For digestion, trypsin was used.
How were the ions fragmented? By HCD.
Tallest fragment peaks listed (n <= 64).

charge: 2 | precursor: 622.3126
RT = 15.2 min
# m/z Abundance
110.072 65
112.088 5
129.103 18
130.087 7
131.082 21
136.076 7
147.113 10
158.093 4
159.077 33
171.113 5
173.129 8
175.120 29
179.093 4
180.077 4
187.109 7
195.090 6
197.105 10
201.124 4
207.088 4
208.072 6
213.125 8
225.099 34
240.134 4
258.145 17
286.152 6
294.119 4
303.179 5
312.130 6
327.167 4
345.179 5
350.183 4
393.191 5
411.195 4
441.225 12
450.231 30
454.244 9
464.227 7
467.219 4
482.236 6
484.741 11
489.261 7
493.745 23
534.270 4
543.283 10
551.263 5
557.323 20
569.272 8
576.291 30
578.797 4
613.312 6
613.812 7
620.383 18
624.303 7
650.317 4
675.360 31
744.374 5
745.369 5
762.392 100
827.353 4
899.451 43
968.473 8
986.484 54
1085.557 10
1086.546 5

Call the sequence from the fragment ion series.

Converting the precursor at m/z 622.3126 (2+) to neutral mass gives 1242.611 Da.

y series read C-terminus first; origin at water plus a proton (19.018):
y1 175.120: +156.102 = R
y2 303.179: +128.059 = Q
y3 489.261: +186.082 = W
y4 576.291: +87.030 = S
y5 675.360: +99.069 = V
y6 762.392: +87.032 = S
y7 899.451: +137.059 = H
y8 986.484: +87.033 = S
y9 1085.557: +99.073 = V
Remaining mass between the last y ion and MH+: 158.06 = possibly A + S, or G + T

b ladder from the N-terminus, baseline proton = 1.007:
b2 159.077: +158.070 = possibly A + S, or G + T
b3 258.145: +99.068 = V
b4 345.179: +87.034 = S
b5 482.236: +137.057 = H
b6 569.272: +87.036 = S

The steps fix {158.070}VSHSVSWQR, where a mass stands for residues that they leave open.

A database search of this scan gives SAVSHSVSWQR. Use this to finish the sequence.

SA accounts for the 158.070 gap (calc. 158.069).
The whole peptide comes to 1242.611 Da, against 1242.611 measured.

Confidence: firm, 99%
Annotated peaks:
ion	m/z
y6	762.392
H immonium	110.072
y8	986.484
y7	899.451
int. SH	225.099
b2	159.077
y5	675.360
y7^2+	450.231
y4	576.291
y1	175.120
y8^2+	493.745
a2	131.082
b3	258.145
y7-18^2+	441.225
y8-18^2+	484.741
int. SH-28	197.105
y9	1085.557
y9^2+	543.283
a5	454.244
b6	569.272
y8-18	968.473
b5-18	464.227
int. VS	187.109
y3	489.261
prec-18^2+ isotope	613.812
prec-18^2+	613.312
int. SHS	312.130
b5	482.236
y2-17	286.152
int. AV	171.113
R-17 immonium	112.088
b6-18	551.263
y6-18	744.374
y2	303.179
b4	345.179
y6-17	745.369
y9-18^2+	534.270
int. SHS-18	294.119
int. SH-18	207.088
b3-18	240.134
y10^2+	578.797
y1-17	158.093
b4-18	327.167